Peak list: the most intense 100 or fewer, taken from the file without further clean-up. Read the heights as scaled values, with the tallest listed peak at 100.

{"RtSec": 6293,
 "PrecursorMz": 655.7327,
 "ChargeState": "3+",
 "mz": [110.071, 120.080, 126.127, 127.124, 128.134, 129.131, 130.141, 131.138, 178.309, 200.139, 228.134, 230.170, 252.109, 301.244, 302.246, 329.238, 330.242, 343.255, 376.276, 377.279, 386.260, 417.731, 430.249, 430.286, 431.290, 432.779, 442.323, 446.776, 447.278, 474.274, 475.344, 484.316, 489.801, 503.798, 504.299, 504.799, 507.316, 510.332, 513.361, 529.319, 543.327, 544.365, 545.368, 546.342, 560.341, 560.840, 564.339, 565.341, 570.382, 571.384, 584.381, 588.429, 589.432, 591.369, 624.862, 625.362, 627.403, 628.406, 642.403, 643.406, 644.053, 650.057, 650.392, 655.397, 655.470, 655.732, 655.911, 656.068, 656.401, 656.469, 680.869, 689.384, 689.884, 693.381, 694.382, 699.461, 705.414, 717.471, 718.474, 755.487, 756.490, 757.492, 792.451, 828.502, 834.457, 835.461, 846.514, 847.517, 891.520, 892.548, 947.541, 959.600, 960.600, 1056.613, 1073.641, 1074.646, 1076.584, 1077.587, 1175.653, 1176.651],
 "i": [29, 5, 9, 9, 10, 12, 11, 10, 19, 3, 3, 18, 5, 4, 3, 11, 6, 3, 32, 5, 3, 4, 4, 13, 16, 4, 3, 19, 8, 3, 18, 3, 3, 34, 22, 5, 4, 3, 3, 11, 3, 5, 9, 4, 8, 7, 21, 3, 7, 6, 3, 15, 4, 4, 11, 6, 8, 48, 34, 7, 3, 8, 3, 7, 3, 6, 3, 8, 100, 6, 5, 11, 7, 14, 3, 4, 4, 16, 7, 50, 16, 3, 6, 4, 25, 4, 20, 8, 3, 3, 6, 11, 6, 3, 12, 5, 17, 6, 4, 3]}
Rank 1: (tmt)-EAVLLHNLEELVK(tmt) (99%)
Formula: C84[13C]8H155N19[15N]2O25
Share of listed intensity explained: 56%
Bond coverage: 11 of 12
Ion assignments:
755.487 b5
503.798 b7++
642.403 b4
376.276 y1
110.071 immonium H
504.299 b7++ M+1
846.514 y5
446.776 b6++
230.170 intact tag
475.344 y2
717.471 y4
756.490 b5 M+1
588.429 y3
1073.641 y7
129.131 tag reporter
624.862 b9++
529.319 b3
959.600 y6
130.141 tag reporter
689.384 b10++
131.138 tag reporter
128.134 tag reporter
127.124 tag reporter
126.127 tag reporter
560.341 b8++
447.278 b6++ M+1
847.517 y5 M+1
650.057 precursor-NH3+++
656.068 precursor+++ M+1
718.474 y4 M+1
560.840 b8++ M+1
643.406 b4 M+1
689.884 b10++ M+1
625.362 b9++ M+1
960.600 y6 M+1
655.732 precursor+++
504.799 b7++ M+2
1074.646 y7 M+1
252.109 int HN
377.279 y1 M+1
680.869 b10-NH3++
430.249 b2
589.432 y3 M+1
699.461 y4-H2O
828.502 y5-H2O
650.392 precursor-NH3+++ M+1
1056.613 y7-NH3
892.548 b6
228.134 int NL
757.492 b5 M+2
200.139 int NL-CO
Further peaks fit a co-eluting peptide: (tmt)-TLFNELEVVEGMK(tmt) [z=3] - y2 507.316, y3 564.339, b3 591.369, y4 693.381, b4 705.414, y5 792.451, b5 834.457, y6 891.520, b6 947.541, b7 1076.584, b8 1175.653

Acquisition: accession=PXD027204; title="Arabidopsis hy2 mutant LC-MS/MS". The sample analysed here came from Arabidopsis thaliana. Sample details: strain: Col-4; material: seedlings; genotype: wild type; medium: half-strength Murashige and Skoog, 1% sucrose, agar; fraction: 5. Digestion: trypsin. Precursors were fragmented using HCD; instrument: Orbitrap Fusion Lumos.